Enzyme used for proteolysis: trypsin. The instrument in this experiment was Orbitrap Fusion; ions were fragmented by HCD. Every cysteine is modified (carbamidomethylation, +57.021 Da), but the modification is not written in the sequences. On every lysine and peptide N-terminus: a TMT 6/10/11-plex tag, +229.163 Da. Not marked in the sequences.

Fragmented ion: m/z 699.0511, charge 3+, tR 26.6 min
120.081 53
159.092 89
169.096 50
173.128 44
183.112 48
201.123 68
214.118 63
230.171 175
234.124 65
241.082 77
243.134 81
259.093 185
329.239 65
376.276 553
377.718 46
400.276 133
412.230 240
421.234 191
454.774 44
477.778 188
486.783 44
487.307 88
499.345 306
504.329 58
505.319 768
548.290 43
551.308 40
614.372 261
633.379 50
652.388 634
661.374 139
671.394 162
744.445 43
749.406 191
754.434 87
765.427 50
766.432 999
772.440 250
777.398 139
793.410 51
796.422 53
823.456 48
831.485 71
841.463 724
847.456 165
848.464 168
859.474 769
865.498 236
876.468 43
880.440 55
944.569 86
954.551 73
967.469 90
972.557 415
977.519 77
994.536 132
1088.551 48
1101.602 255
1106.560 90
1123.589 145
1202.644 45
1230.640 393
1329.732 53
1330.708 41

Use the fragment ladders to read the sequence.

At charge 3+, a precursor m/z of 699.0511 gives a neutral mass of 2094.131 Da.

y series, read from the C-terminus, starting from water plus a proton (19.018):
y1 376.276: +357.258 = K(+229.16)
y2 505.319: +129.043 = E
y3 652.388: +147.069 = F
y4 766.432: +114.044 = N
y5 865.498: +99.066 = V
y6 994.536: +129.038 = E
y7 1123.589: +129.053 = E
How far from the last y ion to MH+? 971.55 = an unassigned stretch

b-ion ladder, read starting at the N-terminus, from a single proton (1.007):
b1 329.239: +328.232 = V with the terminal +229.16
b2 400.276: +71.037 = A
b3 499.345: +99.069 = V
b4 614.372: +115.027 = perhaps D
b5 671.394: +57.022 = G
b6 772.440: +101.046 = T
b7 859.474: +87.034 = S
b8 972.557: +113.083 = L/I
b9 1101.602: +129.045 = E
b10 1230.640: +129.038 = E

These steps get as far as VAV[115.027]GTSLEEVNFEK, leaving the gaps open. Read L as L or I.

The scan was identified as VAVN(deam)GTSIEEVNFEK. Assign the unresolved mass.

The gap of 115.027 is N(deam), calculated 115.027.
Peptide mass: 2094.125 Da (calculated).

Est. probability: 0.99
Interpreted peaks:
766.432	y4
859.474	b7
505.319	y2
841.463	b7-H2O
652.388	y3
376.276	y1
972.557	b8
1230.640	b10
499.345	b3
614.372	b4
1101.602	b9
772.440	b6
865.498	y5
749.406	y4-NH3
259.093	int(EE)
230.171	whole tag
671.394	b5
1123.589	y7
400.276	b2
994.536	y6
1106.560	y7-NH3
487.307	y2-H2O
754.434	b6-H2O
944.569	a8
243.134	int(IE)
977.519	y6-NH3
241.082	int(EE-H2O)
954.551	b8-H2O
201.123	int(SI)
329.239	b1
214.118	int(VN)
120.081	imm F
183.112	int(SI-H2O)
1202.644	a10
173.128	int(SI-CO)
744.445	a6